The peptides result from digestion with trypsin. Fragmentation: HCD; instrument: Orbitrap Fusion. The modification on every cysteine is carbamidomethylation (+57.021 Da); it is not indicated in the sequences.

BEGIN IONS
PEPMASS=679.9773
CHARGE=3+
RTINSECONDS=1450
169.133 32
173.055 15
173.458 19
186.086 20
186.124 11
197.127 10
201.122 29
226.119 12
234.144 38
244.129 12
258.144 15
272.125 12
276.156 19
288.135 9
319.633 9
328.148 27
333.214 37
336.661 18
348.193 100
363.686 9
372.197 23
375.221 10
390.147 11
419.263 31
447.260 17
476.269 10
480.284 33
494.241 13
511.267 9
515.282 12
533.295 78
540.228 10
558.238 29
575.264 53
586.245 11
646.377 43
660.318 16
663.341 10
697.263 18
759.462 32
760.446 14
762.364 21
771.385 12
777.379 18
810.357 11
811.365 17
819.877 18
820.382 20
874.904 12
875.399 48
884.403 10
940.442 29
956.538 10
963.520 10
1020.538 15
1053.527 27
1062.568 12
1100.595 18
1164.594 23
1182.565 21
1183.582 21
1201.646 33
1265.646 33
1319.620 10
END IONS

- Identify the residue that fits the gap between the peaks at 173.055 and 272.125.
  The gap is 99.070, which matches valine (V), residue mass 99.068.

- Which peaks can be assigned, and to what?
  y4 = 419.263, y7 = 777.379, y8 = 940.442, y9 = 1053.527, y10 = 1182.565, y11 = 1319.620, y11 2+ = 660.318, y13 2+ = 762.364, y14 2+ = 819.877, b2 = 173.055, b3 = 272.125, y14-NH3 2+ = 811.365, y15-H2O 2+ = 874.904, y15-NH3 2+ = 875.399, a3 = 244.129, y14 2+ isotope = 820.382

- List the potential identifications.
  DGVQDGFHEIYNEDGSKK, 98%
Probably co-isolated: GKM[Oxidation]QNPVTGSGGM[Oxidation]LIGTVEK (3+), giving b2 = 186.124, y2 = 276.156, y5 = 533.295, b5 = 575.264, y6 = 646.377, y7 = 759.462, b7 = 771.385, y9 = 963.520, y10 = 1020.538, y12 = 1164.594, y13 = 1265.646